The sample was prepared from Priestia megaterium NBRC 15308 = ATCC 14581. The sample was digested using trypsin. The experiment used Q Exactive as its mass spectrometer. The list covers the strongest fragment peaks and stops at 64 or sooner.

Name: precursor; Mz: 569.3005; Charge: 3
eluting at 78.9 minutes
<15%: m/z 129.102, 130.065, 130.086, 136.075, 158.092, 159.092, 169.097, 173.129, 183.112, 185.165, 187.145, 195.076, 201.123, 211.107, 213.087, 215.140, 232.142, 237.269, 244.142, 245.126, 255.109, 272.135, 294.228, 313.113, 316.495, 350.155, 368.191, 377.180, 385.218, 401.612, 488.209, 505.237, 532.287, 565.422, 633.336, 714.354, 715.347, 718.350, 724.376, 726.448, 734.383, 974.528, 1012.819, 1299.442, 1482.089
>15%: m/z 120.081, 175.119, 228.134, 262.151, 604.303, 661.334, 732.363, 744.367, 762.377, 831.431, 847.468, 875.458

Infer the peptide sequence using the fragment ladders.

The 3+ precursor ion, m/z 569.3005, has neutral mass 1704.880 Da.

y-ion series, C-terminus onward, starting at 19.018 (water plus a proton):
y1 175.119: +156.101 = R
y2 262.151: +87.032 = S
y3 377.180: +115.029 = D
y4 505.237: +128.057 = Q
y5 604.303: +99.066 = V
y6 732.363: +128.060 = Q
y7 831.431: +99.068 = V
Whole peptide (MH+) minus the last y ion: 874.46 = a gap that this step does not resolve

Stepping through the b ions from the N-terminus, beginning from a proton (1.007):
b2 272.135: +271.128 = a gap that may be D + R (this step gives no order)
b3 385.218: +113.083 = L/I
b4 532.287: +147.069 = F
b5 661.334: +129.047 = E
b6 762.377: +101.043 = T
b7 875.458: +113.081 = L/I
b8 974.528: +99.070 = V

Together the steps give [gap 271.128]LFETLVQVQDSR, with each open stretch written as its mass. L is written for L/I.

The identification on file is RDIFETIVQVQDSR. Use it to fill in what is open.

- RD: calculated 271.128, observed 271.128
Total: 1704.879 Da calculated, 1704.880 Da from the precursor.

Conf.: 0.99
Fragment matches:
imm F: 120.081
y1-NH3: 158.092
y1: 175.119
int(TI-CO): 187.145
int(TI): 215.140
int(VQ): 228.134
a2: 244.142
y2-NH3: 245.126
b2-NH3: 255.109
y2: 262.151
b2: 272.135
b3-NH3: 368.191
y3: 377.180
b3: 385.218
y4-NH3: 488.209
y4: 505.237
b4: 532.287
y5: 604.303
a5: 633.336
b5: 661.334
y6-H2O: 714.354
y6: 732.363
a6: 734.383
b6-H2O: 744.367
b6: 762.377
y7: 831.431
a7: 847.468
b7: 875.458
b8: 974.528